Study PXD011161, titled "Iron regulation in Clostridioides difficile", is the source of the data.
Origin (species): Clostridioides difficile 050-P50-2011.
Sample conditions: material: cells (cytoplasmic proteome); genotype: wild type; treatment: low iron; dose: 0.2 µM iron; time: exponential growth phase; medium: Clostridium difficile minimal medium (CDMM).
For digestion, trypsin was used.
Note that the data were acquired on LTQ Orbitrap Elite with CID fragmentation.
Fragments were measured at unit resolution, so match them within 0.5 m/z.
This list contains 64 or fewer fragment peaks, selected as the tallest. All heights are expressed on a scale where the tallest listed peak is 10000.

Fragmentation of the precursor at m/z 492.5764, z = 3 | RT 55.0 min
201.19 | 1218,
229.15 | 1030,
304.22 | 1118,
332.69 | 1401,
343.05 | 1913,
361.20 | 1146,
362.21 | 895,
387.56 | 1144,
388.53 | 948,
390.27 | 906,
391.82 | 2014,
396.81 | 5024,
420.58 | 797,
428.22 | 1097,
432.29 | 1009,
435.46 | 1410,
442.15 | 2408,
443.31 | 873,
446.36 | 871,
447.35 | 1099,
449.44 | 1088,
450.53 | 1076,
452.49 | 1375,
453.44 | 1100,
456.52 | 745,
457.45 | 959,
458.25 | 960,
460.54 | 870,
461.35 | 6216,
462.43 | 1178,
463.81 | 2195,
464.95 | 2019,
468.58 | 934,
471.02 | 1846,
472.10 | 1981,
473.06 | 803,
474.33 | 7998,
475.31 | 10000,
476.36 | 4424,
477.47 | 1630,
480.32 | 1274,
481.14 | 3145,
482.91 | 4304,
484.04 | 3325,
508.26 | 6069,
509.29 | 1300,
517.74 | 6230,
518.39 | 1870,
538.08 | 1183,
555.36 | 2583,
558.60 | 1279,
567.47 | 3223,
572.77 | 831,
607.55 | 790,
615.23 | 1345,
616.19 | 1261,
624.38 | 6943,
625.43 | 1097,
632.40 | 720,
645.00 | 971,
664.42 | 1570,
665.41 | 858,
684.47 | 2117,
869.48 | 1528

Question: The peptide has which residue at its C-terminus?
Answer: Arginine, written R.

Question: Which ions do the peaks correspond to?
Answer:
361.20,y(3) +EGR
508.26,y(4) +M[Oxidation]
607.55,y(5) +V
664.42,y(6) +G
332.69,y(6)(2+)
396.81,y(7)(2+) +Q
461.35,y(8)(2+) +E
517.74,y(9)(2+) +L
567.47,y(10)(2+) +V
624.38,y(11)(2+) +N
229.15,b(2) +DL
442.15,b(4) +NV
555.36,b(5) +L
684.47,b(6) +E
869.48,b(8) +QG
435.46,b(8)(2+)
201.19,a(2)
558.60,b(10)(2+) or y(10)-H2O(2+)
443.31,b(4)+i
509.29,y(4)+i
665.41,y(6)+i

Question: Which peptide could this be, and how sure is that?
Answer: DLNVLEQGVM[Oxidation]EGR
Match confidence: 99%

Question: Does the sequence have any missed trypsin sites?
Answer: None.

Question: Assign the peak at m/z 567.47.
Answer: You are looking at y(10)(2+) at m/z 567.47, which corresponds to the last 10 residues (VLEQGVMEGR), charge 2+.

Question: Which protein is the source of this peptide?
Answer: Magnesium-transporting ATPase, P-type 1 (mgtA_2, A0AAX3GZ22), residues 650 to 662 (not unique: other genes encoding it, 2).

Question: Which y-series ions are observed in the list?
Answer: y3, y4, y5, y6, y7, y8, y9, y10 and y11.